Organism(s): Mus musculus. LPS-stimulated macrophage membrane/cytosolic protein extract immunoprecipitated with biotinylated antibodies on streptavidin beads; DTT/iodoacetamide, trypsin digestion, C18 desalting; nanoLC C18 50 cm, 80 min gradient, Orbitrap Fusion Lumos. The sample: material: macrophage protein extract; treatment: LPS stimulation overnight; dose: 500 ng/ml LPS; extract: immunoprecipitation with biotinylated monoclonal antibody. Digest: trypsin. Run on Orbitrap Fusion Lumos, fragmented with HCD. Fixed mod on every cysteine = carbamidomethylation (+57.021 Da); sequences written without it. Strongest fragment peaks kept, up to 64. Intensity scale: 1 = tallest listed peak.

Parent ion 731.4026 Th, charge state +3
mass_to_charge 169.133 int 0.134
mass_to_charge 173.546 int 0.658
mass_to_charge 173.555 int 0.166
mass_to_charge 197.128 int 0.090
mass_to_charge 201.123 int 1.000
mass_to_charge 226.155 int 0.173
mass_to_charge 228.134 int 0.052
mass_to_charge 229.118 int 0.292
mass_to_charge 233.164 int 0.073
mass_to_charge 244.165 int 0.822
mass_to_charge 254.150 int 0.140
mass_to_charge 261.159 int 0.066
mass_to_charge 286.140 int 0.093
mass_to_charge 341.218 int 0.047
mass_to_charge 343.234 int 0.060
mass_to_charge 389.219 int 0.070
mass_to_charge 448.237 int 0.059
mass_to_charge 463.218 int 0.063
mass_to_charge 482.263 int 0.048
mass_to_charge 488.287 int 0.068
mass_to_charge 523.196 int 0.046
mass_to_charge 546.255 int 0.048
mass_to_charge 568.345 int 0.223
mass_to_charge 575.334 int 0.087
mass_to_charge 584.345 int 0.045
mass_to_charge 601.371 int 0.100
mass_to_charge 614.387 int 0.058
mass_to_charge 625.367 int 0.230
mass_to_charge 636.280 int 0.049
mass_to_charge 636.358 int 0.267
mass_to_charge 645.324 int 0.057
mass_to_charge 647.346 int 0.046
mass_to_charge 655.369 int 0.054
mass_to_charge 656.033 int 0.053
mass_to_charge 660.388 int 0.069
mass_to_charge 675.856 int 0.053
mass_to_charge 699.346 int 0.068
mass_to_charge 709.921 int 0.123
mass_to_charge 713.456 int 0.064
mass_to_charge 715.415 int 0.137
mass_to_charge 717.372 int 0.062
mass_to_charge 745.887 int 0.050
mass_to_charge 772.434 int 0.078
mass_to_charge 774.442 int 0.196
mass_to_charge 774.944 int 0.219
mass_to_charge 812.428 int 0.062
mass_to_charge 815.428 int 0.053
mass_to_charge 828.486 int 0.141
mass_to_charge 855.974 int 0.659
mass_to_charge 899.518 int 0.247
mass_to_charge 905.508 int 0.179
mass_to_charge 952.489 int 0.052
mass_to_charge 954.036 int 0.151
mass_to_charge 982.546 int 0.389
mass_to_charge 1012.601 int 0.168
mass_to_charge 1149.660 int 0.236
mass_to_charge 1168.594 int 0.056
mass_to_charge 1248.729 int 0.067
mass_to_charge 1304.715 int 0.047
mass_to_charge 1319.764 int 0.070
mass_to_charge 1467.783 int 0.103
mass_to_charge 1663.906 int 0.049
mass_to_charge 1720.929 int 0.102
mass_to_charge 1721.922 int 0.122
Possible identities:
1. DLGPVYEVAVHIADVASLVPK (0.99)
Modifications: none
Mass error: -1.3 ppm
Bond coverage: 16 of 20
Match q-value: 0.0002
Residues whose order the peaks leave open: D1-L2, A16-L18, P20-K21
Explained peaks:
m/z 244.165: y2+
m/z 343.234: y3+
m/z 614.387: y6+
m/z 713.456: y7+
m/z 828.486: y8+
m/z 899.518: y9+
m/z 1012.601: y10+
m/z 1149.660: y11+
m/z 575.334: y11++
m/z 1248.729: y12+
m/z 1319.764: y13+
m/z 660.388: y13++
m/z 709.921: y14++
m/z 774.442: y15++
m/z 855.974: y16++
m/z 905.508: y17++
m/z 954.036: y18++
m/z 636.358: y18+++
m/z 982.546: y19++
m/z 655.369: y19+++
m/z 229.118: b2+
m/z 286.140: b3+
m/z 482.263: b5+
m/z 645.324: b6+
m/z 647.346: b12++
m/z 226.155: y2-H2O+
m/z 201.123: a2+
m/z 169.133: int PV-CO
m/z 197.128: int PV
m/z 254.150: int GPV
m/z 463.218: int YEVA
m/z 774.944: y15++ iso1